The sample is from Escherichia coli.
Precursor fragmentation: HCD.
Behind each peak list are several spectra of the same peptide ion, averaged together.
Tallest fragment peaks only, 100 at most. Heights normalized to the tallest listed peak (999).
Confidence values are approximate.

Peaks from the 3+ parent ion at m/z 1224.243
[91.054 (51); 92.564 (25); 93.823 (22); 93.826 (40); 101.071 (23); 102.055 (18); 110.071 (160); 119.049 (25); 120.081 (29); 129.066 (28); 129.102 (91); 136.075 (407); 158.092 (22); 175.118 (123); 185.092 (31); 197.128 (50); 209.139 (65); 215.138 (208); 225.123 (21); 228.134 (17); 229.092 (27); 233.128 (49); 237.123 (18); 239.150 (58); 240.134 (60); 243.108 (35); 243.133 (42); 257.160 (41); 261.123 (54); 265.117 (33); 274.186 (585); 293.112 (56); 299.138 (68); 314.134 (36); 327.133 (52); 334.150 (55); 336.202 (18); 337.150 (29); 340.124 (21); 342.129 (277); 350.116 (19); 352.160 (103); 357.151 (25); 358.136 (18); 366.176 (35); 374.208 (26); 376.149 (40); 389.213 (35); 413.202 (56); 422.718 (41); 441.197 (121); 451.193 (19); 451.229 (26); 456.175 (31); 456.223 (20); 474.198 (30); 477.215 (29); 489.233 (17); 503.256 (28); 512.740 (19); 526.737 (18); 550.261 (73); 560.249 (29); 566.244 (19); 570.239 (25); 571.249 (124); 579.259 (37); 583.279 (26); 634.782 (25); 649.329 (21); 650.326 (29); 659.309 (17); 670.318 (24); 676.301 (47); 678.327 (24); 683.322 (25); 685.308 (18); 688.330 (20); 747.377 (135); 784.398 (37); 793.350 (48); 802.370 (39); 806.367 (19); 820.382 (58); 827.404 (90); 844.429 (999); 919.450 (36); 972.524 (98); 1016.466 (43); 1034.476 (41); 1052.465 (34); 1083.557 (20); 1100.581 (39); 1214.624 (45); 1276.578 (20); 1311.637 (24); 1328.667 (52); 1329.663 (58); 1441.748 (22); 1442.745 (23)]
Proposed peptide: EIPDEVHVDPYLCTYYYEINNQKPPFNDVR
Match confidence: very strong, 99%
PTMs: none; Calculated mass: 3669.7086 Da; Intensity explained: 79%; Bond coverage: 18 of 29; Order taken from the database: E1-I2, P3-V6, P10-T14, Y15-E18
Matched peaks: 101.07 = imm(Q), 102.06 = a1+, 110.07 = imm(H), 120.08 = imm(F), 136.08 = imm(Y), 158.09 = y1-NH3+, 175.12 = y1+, 215.14 = a2+, 225.12 = b2-H2O+, 228.13 = IN internal, 229.09 = NN internal, 233.13 = PY-CO internal, 237.12 = TY-CO internal, 243.11 = NQ internal, 243.13 = b2+, 257.16 = y2-NH3+, 261.12 = PY internal, 265.12 = TY internal, 274.19 = y2+, 293.11 = YE internal, 299.14 = YY-CO internal, 327.13 = YY internal, 336.20 = VHV internal, 342.13 = PDE internal, 352.16 = HVD internal, 357.15 = NNQ internal, 366.18 = EVH internal, 374.21 = PYL internal, 376.15 = DPY internal, 389.21 = y3+, 422.72 = y7++, 441.20 = PDEV internal, 451.23 = VHVD internal, 456.18 = YYE internal, 456.22 = PPFN internal, 474.20 = PFND internal, 477.22 = PYLC internal, 489.23 = DPYL internal, 503.26 = y4+, 566.24 = b5-H2O+, 571.25 = PPFND internal, 650.33 = y5+, 670.32 = PPFNDV internal, 683.32 = b6+, 747.38 = y6+, 802.37 = b7-H2O+, 806.37 = b14++, 820.38 = b7+, 827.40 = y7-NH3+, 844.43 = y7+, 919.45 = b8+, 972.52 = y8+, 1016.47 = b9-H2O+, 1034.48 = b9+, 1083.56 = y9-NH3+, 1100.58 = y9+, 1214.62 = y10+, 1276.58 = b11-H2O+, 1311.64 = y11-NH3+, 1328.67 = y11+, 1329.66 = y11+ iso1, 1441.75 = y12+, 1442.75 = y12+ iso1